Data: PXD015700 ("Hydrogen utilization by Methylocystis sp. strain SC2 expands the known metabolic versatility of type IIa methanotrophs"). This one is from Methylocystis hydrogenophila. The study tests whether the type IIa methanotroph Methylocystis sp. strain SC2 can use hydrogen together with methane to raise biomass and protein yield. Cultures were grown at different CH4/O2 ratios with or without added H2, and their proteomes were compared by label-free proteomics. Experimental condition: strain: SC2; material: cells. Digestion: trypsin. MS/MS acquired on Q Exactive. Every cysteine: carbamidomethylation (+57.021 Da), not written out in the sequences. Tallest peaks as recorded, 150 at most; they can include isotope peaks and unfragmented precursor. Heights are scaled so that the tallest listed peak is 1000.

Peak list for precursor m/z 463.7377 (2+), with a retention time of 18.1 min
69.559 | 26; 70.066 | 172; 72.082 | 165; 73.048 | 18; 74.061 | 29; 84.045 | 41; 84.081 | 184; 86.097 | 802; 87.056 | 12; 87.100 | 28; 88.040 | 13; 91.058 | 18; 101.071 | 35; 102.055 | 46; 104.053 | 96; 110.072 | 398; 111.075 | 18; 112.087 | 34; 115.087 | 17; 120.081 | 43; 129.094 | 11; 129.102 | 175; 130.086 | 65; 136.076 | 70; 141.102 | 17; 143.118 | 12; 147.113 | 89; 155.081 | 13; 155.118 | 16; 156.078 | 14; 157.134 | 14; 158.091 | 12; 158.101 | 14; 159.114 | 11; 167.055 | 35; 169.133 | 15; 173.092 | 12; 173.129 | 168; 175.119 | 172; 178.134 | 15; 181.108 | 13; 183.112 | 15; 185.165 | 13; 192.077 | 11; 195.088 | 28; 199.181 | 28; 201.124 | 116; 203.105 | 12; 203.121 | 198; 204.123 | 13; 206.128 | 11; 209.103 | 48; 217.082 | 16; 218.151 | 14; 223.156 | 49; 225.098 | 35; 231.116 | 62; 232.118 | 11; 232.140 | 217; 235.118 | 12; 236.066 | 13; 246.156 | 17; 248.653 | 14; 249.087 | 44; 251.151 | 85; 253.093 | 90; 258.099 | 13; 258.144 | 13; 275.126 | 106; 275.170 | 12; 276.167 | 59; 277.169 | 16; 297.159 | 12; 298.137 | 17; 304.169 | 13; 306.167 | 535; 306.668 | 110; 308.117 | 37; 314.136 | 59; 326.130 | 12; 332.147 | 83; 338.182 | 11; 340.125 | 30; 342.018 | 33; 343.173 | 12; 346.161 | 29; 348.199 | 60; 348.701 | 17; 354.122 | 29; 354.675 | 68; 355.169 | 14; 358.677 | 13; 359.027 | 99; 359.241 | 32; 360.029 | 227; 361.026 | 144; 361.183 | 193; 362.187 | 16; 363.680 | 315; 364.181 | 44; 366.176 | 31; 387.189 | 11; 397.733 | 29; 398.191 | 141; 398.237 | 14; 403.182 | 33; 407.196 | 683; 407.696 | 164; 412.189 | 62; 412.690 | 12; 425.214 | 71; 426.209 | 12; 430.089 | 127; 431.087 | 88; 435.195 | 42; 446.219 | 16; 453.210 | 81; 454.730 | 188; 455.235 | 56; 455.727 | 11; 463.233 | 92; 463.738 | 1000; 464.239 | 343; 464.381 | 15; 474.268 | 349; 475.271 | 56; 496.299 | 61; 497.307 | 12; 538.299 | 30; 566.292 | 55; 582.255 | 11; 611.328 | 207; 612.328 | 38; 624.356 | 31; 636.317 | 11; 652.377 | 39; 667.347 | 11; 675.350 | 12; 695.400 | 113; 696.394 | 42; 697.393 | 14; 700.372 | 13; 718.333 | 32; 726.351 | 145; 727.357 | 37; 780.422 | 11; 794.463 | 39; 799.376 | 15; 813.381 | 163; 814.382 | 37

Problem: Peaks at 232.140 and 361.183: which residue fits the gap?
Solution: They sit 129.043 apart, and that matches glutamate (E) (residue mass 129.043).

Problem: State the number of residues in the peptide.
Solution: A total of 8 residues.

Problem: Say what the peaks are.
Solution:
| m/z | ion |
|---|---|
| 175.119 | y1 |
| 232.140 | y2 |
| 361.183 | y3 |
| 474.268 | y4 |
| 611.328 | y5 |
| 306.167 | y5++ |
| 726.351 | y6 |
| 363.680 | y6++ |
| 813.381 | y7 |
| 407.196 | y7++ |
| 201.124 | b2 |
| 453.210 | b4 |
| 566.292 | b5 |
| 158.091 | y1-NH3 |
| 343.173 | y3-H2O |
| 297.159 | y5-H2O++ |
| 354.675 | y6-H2O++ |
| 355.169 | y6-NH3++ |
| 398.191 | y7-H2O++ |
| 183.112 | b2-H2O |
| 298.137 | b3-H2O |
| 435.195 | b4-H2O |
| 173.129 | a2 |
| 425.214 | a4 |
| 538.299 | a5 |
| 454.730 | precursor-H2O++ |
| 463.738 | precursor++ |
| 223.156 | int. HL-CO |
| 225.098 | int. DH-CO |
| 251.151 | int. HL |
| 253.093 | int. DH |
| 340.125 | int. SDH |
| 366.176 | int. DHL |
| 84.045 | E-H2O immonium |
| 86.097 | L/I immonium |
| 88.040 | D immonium |
| 102.055 | E immonium |
| 110.072 | H immonium |
| 112.087 | R-NH3 immonium |
| 87.100 | L/I immonium isotope |
| 111.075 | H immonium isotope |
| 306.668 | y5++ isotope |
| 362.187 | y3 isotope |
| 364.181 | y6++ isotope |
| 407.696 | y7++ isotope |
| 455.235 | precursor-H2O++ isotope |
| 464.239 | precursor++ isotope |
| 475.271 | y4 isotope |
| 612.328 | y5 isotope |
| 727.357 | y6 isotope |
| 814.382 | y7 isotope |

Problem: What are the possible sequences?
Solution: LSDHLEGR
Confidence: 99%

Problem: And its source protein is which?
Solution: histidine kinase (EHO51_17265, A0A3G8M8J8, Methylocystis rosea), residues 828 to 835.

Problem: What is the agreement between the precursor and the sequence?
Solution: m/z (calc) = 463.7381; error = -1.0 ppm.

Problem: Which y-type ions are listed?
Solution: y1, y2, y3, y4, y5, y6 and y7.

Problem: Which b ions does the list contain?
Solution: b2, b4 and b5.